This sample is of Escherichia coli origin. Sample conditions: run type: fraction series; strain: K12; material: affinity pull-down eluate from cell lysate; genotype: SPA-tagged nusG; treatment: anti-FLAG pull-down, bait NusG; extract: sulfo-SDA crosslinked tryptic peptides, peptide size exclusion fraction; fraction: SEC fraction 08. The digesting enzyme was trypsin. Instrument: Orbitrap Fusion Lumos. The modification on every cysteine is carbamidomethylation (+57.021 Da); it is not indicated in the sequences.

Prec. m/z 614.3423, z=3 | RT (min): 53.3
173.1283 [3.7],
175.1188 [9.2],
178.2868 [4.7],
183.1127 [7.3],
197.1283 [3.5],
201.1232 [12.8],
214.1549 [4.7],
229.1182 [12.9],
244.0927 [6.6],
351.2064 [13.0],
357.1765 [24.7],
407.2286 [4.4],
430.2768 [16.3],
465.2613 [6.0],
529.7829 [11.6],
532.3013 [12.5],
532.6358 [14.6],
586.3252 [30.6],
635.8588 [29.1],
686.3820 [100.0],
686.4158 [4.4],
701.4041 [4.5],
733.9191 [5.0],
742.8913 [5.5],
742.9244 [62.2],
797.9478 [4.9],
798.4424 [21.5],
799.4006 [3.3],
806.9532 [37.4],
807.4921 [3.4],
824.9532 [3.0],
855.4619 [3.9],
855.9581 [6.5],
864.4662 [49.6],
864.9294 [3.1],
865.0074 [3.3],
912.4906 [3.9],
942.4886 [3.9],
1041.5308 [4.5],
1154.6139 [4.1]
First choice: LDQLTVIELDRDLAAR - 99%
PTMs: none; Molecular formula: C79H137N23O27; Calculated mass: 1840.0054 Da; Matched intensity: 85%; Cleavages seen: 12 of 15; Source protein: Ribosomal RNA small subunit methyltransferase A (rsmA, Q8XA14); Location: 59-74; Species: Escherichia coli; Observed mass: 1840.005 Da
Fragment annotation: 686.38 [y12++], 742.92 [y13++], 864.47 [y15++], 806.95 [y14++], 586.33 [y10++], 635.86 [y11++], 357.18 [b3], 798.44 [b14++], 430.28 [y4], 351.21 [y6++], 229.12 [b2], 201.12 [a2], 529.78 [y9++], 175.12 [y1], 244.09 [internal DQ], 855.96 [y15-NH3++], 465.26 [y8++], 733.92 [y13-H2O++], 797.95 [y14-H2O++], 1041.53 [y9-NH3], 701.40 [y6], 1154.61 [y10-NH3], 855.46 [y15-H2O++], 799.40 [y7-NH3], 824.95 [b15-H2O++]